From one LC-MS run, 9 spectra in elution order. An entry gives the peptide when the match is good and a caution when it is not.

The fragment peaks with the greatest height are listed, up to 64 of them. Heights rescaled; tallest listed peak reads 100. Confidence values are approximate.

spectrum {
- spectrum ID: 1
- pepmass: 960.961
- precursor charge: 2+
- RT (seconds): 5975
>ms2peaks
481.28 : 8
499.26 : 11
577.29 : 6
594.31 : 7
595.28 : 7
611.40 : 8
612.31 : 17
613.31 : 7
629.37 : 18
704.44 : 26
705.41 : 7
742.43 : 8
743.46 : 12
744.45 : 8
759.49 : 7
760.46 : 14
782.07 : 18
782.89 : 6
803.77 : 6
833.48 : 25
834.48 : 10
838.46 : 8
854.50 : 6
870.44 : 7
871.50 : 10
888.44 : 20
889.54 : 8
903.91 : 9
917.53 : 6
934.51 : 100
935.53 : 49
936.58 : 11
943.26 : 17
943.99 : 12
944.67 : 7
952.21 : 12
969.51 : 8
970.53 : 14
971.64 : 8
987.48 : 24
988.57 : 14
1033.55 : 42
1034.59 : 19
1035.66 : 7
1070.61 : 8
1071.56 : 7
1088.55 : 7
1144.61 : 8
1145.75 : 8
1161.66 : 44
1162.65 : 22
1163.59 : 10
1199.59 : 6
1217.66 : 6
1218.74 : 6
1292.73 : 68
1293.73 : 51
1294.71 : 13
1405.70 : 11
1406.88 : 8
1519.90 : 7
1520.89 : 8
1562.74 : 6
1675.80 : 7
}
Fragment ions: [(704.44, "y6"), (833.48, "y7"), (934.51, "y8"), (1033.55, "y9"), (1161.66, "y10"), (1292.73, "y11"), (1405.70, "y12"), (1519.90, "y13"), (629.37, "b6"), (888.44, "b8"), (987.48, "b9"), (1088.55, "b10"), (1217.66, "b11"), (1562.74, "b14"), (1675.80, "b15"), (917.53, "y8-NH3"), (1144.61, "y10-NH3"), (499.26, "b5-NH3"), (611.40, "b6-H2O"), (612.31, "b6-NH3"), (742.43, "b7-H2O"), (743.46, "b7-NH3"), (870.44, "b8-H2O"), (871.50, "b8-NH3"), (969.51, "b9-H2O"), (970.53, "b9-NH3"), (1070.61, "b10-H2O"), (1199.59, "b11-H2O"), (760.46, "b7 or y13(2+)"), (952.21, "prec-H2O(2+)"), (613.31, "b6-NH3+i"), (705.41, "y6+i"), (834.48, "y7+i"), (889.54, "b8+i"), (935.53, "y8+i"), (971.64, "b9-NH3+i"), (988.57, "b9+i"), (1034.59, "y9+i"), (1162.65, "y10+i"), (1218.74, "b11+i"), (1293.73, "y11+i"), (1406.88, "y12+i"), (1520.89, "y13+i")]
First choice: N[+0.9840]GQTNIMQVTEC[+57.0215]NAIVK - 55%; else NGQTN[+0.9840]IMQVTEC[+57.0215]NAIVK - 20%; else NGQ[+0.9840]TNIMQVTEC[+57.0215]NAIVK - 15%
The site of the modification is ambiguous.
Observed mass: 1919.907 Da

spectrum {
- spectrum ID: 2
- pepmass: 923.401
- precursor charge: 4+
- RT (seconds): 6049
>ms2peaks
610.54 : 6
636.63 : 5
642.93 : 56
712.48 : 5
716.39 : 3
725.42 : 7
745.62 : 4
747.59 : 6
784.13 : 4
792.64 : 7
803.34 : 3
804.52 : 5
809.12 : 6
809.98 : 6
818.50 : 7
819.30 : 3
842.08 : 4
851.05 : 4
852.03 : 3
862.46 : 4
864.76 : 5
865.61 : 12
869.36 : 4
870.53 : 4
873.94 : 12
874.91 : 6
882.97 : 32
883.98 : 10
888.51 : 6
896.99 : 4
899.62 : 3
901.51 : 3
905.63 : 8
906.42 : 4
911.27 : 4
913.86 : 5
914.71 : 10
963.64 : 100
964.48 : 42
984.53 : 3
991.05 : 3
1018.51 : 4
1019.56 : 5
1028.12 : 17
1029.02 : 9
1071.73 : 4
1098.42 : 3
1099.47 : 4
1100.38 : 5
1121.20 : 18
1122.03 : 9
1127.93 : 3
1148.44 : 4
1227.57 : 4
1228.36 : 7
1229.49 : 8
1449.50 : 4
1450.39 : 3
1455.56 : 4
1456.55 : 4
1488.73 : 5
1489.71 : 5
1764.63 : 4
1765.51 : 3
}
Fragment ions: [(914.71, "y15(2+)"), (963.64, "y16(2+)"), (642.93, "y16(3+)"), (1028.12, "y17(2+)"), (1121.20, "y18(2+)"), (1148.44, "b9"), (1449.50, "b12"), (725.42, "b12(2+)"), (1764.63, "b14"), (882.97, "b14(2+)"), (1100.38, "b18(2+)"), (1018.51, "y8-NH3"), (873.94, "b14-H2O(2+)"), (1450.39, "b12+i"), (1765.51, "b14+i")]
First choice: KPDDWDDEM[+15.9949]DGEWEPPQIDNPEYKGEWKPK picked at isotope +1 - 75%; else KPDDWDDEM[+15.9949]DGEWEPPQIDN[+0.9840]PEYKGEWKPK - 5%
Observed mass: 3689.575 Da (M+1 peak)

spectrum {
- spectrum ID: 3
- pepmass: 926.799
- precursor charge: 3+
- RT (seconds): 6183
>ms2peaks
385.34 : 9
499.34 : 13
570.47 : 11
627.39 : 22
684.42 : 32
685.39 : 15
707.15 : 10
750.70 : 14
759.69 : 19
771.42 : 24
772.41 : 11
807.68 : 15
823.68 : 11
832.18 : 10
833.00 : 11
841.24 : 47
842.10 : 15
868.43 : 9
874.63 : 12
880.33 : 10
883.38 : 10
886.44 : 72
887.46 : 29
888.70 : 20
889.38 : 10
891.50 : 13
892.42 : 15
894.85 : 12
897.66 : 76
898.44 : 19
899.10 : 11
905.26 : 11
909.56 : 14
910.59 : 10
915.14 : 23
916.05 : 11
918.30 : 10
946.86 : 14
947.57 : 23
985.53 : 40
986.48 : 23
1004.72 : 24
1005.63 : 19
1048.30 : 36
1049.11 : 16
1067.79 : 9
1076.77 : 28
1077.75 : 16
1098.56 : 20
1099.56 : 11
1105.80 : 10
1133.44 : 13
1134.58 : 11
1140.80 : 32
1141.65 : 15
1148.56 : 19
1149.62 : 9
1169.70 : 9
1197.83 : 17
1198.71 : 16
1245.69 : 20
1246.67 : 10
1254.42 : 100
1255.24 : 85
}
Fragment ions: [(385.34, "y3"), (499.34, "y4"), (570.47, "y5"), (627.39, "y6"), (684.42, "y7"), (771.42, "y8"), (886.44, "y9"), (985.53, "y10"), (1098.56, "y11"), (823.68, "y15(2+)"), (883.38, "b8"), (759.69, "b13(2+)"), (841.24, "b14(2+)"), (897.66, "b15(2+)"), (1004.72, "b17(2+)"), (1048.30, "b18(2+)"), (1076.77, "b19(2+)"), (1140.80, "b21(2+)"), (1197.83, "b22(2+)"), (1254.42, "b23(2+)"), (868.43, "y9-H2O"), (1133.44, "y20(2+) or b10"), (685.39, "y7+i"), (772.41, "y8+i"), (887.46, "y9+i"), (986.48, "y10+i"), (1099.56, "y11+i")]
First choice: AQEIAQQNHLPC[+71.0371]IYLVDSGGANLPR - 35%
Observed mass: 2777.375 Da

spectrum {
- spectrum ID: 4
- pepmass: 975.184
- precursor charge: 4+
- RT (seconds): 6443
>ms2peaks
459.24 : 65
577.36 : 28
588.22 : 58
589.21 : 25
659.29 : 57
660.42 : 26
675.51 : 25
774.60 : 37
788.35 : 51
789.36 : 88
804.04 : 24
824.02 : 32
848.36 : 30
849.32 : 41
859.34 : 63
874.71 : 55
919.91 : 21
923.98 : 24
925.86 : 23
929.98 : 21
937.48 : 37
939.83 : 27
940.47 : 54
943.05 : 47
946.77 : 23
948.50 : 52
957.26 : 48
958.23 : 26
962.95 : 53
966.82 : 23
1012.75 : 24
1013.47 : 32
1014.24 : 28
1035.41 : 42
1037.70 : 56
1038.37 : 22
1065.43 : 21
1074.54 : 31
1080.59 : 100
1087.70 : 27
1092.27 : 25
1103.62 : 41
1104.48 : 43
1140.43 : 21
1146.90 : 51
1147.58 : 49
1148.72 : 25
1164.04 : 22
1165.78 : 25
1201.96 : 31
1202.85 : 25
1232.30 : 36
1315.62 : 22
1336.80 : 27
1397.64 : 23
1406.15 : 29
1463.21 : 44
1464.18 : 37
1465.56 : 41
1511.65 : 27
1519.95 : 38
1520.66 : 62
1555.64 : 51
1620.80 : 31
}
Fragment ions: [(459.24, "y4"), (588.22, "y5"), (659.29, "y6"), (788.35, "y7"), (859.34, "y8"), (1035.41, "b9"), (675.51, "b12(2+)"), (848.36, "b15(2+)"), (1201.96, "b21(2+)"), (1463.21, "b26(2+)"), (1519.95, "b27(2+)"), (1555.64, "b28(2+)"), (1164.04, "b20-H2O(2+)"), (589.21, "y5+i"), (660.42, "y6+i")]
First choice: VEVYSQSNKPGC[+57.0215]QAFC[+57.0215]WTSDGTGSYDIAEAEGVQR picked at isotope +1 - 90%
Modifications: carbamidomethylation on C12 and carbamidomethylation on C16 | Observed mass: 3896.707 Da (M+1 peak)

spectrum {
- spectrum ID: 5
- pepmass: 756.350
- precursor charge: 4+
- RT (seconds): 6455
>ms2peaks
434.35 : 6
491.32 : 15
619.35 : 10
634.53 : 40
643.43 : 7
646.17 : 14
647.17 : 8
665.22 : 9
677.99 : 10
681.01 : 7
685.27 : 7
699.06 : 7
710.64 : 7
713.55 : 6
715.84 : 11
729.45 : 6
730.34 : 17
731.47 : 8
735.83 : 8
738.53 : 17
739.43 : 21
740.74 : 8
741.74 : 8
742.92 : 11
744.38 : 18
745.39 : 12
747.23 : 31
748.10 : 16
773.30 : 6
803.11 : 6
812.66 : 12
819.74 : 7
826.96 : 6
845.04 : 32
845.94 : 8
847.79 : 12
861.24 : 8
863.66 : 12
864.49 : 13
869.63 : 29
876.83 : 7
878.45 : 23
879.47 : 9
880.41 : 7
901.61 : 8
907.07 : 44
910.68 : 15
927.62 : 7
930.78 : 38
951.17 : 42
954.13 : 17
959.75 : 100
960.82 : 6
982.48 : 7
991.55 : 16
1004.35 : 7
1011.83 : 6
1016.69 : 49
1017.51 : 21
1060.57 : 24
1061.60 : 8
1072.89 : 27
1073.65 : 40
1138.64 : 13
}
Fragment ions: [(434.35, "y4"), (491.32, "y5"), (619.35, "y6"), (747.23, "y7"), (878.45, "y8"), (991.55, "y9"), (643.43, "y11(2+)"), (812.66, "b14(2+)"), (869.63, "b15(2+)"), (951.17, "b16(2+)"), (634.53, "b16(3+)"), (1016.69, "b17(2+)"), (715.84, "b18(3+)"), (1138.64, "b19(2+)"), (845.04, "b21(3+)"), (907.07, "b23(3+)"), (930.78, "b24(3+)"), (959.75, "b25(3+)"), (729.45, "y7-H2O"), (730.34, "y7-NH3"), (739.43, "b6-NH3"), (731.47, "y7-NH3+i"), (748.10, "y7+i"), (879.47, "y8+i")]
First choice: KYEYN[+0.9840]GPRDETGIVNYMIMQQGEASK - 85%
Modifications: deamidation on N5 | Observed mass: 3021.371 Da

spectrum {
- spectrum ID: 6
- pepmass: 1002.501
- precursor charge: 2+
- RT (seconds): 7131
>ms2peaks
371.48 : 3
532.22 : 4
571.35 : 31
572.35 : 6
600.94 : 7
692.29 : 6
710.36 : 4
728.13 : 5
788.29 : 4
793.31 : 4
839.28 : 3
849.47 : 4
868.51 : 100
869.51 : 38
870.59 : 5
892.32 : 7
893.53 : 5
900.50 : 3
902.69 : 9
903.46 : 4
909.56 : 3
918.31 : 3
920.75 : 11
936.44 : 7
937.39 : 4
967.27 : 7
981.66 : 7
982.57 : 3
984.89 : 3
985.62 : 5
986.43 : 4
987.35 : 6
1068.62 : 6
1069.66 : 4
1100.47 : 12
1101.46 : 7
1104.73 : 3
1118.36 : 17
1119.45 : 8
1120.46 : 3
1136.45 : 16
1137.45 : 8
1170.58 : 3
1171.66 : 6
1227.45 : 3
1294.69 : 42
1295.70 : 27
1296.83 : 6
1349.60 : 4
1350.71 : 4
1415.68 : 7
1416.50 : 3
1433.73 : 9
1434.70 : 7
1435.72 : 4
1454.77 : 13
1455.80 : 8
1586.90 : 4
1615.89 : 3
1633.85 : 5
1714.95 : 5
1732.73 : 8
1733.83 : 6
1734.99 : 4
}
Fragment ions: [(571.35, "y5"), (868.51, "y8"), (981.66, "y9"), (1068.62, "y10"), (1294.69, "y12"), (1454.77, "y13"), (902.69, "y16(2+)"), (710.36, "b6"), (936.44, "b8"), (1136.45, "b10"), (1433.73, "b13"), (1633.85, "b15"), (1732.73, "b16"), (532.22, "b5-H2O"), (692.29, "b6-H2O"), (918.31, "b8-H2O"), (1118.36, "b10-H2O"), (1415.68, "b13-H2O"), (1615.89, "b15-H2O"), (1714.95, "b16-H2O"), (572.35, "y5+i"), (869.51, "y8+i"), (937.39, "b8+i"), (982.57, "y9+i"), (1069.66, "y10+i"), (1119.45, "b10-H2O+i"), (1137.45, "b10+i"), (1295.70, "y12+i"), (1416.50, "b13-H2O+i"), (1434.70, "b13+i"), (1455.80, "y13+i"), (1733.83, "b16+i")]
First choice: SISMMC[+57.0215]PESIPTVSIVPR - 99%
Modifications: carbamidomethylation on C6 | Observed mass: 2002.987 Da

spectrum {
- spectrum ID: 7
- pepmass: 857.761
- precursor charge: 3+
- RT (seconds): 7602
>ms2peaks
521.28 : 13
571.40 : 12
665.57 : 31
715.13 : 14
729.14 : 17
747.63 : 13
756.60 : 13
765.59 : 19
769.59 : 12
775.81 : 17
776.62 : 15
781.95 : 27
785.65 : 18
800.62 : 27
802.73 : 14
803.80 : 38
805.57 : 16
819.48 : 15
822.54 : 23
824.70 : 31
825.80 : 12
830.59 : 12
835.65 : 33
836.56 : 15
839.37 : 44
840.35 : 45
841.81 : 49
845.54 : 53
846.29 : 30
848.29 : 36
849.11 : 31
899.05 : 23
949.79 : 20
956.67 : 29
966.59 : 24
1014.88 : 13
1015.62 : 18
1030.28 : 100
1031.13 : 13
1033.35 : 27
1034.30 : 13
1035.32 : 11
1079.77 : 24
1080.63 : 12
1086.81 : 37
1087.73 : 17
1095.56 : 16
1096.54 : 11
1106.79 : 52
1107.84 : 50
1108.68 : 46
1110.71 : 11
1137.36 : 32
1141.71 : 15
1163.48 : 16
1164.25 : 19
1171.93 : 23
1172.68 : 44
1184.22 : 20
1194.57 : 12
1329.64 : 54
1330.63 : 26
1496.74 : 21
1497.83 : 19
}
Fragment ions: [(966.59, "y8"), (824.70, "y14(2+)"), (949.79, "y16(2+)"), (1014.88, "y17(2+)"), (1171.93, "y20(2+)"), (781.95, "y20(3+)"), (1110.71, "b19(2+)"), (1184.22, "b20(2+)"), (1079.77, "y18(2+) or y9")]
First choice: NLQGEMSYEKPTILLC[+57.0215]DNLFGK picked at isotope +1 - 85%
Modifications: carbamidomethylation on C16 | Protein: DZIP3-like HEPN domain-containing protein (A0A8W8JSV1) | Observed mass: 2570.261 Da (M+1 peak)

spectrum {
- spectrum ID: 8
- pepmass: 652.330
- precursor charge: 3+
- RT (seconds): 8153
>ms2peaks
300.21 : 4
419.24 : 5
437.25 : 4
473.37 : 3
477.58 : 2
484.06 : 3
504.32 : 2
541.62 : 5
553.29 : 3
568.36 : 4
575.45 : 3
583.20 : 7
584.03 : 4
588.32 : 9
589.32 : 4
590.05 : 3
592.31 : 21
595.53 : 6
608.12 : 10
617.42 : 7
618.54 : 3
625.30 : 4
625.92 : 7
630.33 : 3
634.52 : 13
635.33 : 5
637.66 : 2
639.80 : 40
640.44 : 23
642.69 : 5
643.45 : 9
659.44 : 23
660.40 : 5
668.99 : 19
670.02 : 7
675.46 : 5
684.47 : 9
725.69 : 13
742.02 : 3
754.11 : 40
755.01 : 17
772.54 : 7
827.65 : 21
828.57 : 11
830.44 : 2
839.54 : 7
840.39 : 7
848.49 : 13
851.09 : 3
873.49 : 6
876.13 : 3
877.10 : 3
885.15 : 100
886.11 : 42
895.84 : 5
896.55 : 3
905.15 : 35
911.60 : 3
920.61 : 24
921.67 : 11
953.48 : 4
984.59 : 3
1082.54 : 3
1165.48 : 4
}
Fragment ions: [(473.37, "y4"), (588.32, "y5"), (659.44, "y6"), (772.54, "y7"), (873.49, "y8"), (437.25, "y8(2+)"), (920.61, "y15(2+)"), (840.39, "b6"), (953.48, "b7"), (1082.54, "b8"), (592.31, "b9(2+)"), (684.47, "b11(2+)"), (742.02, "b12(2+)"), (848.49, "b14(2+)"), (905.15, "b15(2+)"), (608.12, "y15-H2O(3+)"), (639.80, "b10-H2O(2+)"), (589.32, "y5+i"), (660.40, "y6+i")]
First choice: DYREFELETIAN[+0.9840]NVIK - 95%
Modifications: deamidation on N12 | Protein: Dysferlin (CGI_10024760, K1REY2) | Observed mass: 1953.968 Da

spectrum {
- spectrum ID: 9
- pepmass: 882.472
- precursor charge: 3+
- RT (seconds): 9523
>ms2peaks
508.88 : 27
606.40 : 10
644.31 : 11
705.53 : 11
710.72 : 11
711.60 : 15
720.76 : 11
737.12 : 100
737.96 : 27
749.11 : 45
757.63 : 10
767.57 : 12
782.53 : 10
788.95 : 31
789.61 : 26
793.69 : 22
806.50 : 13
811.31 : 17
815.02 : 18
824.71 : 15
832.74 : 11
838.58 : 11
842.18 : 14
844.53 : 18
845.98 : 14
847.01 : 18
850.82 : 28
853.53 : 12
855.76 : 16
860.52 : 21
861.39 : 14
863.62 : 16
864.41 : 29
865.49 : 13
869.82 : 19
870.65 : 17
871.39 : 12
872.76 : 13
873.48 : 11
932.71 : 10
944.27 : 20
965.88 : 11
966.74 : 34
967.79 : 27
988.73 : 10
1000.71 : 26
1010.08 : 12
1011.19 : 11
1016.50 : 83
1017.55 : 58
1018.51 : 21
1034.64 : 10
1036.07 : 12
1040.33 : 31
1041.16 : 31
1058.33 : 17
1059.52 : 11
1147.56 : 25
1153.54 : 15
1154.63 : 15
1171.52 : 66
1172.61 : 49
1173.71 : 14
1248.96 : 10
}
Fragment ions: [(606.40, "y5"), (705.53, "y6"), (806.50, "y7"), (1016.50, "y9"), (1147.56, "y10"), (737.12, "y13(2+)"), (793.69, "y14(2+)"), (944.27, "y17(2+)"), (1000.71, "y18(2+)"), (644.31, "b6"), (844.53, "b8"), (1058.33, "b10"), (1171.52, "b11"), (749.11, "b14(2+)"), (1153.54, "b11-H2O"), (1017.55, "y9+i"), (1059.52, "b10+i"), (1172.61, "b11+i")]
First choice: TDSINILSDVLPEVMPLTVLQSMK picked at isotope +2 - 90%
Modifications: none | Observed mass: 2644.394 Da (M+2 peak)

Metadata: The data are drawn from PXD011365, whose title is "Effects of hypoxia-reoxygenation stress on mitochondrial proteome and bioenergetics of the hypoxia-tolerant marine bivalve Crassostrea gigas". The sample is from Magallana gigas. The sample: material: gill mitochondria; extract: phosphoprotein-enriched mitochondrial proteins. The protein sample was treated with trypsin for digestion. Peptide fragmentation: CID. Fragment m/z values are accurate only to about 0.5.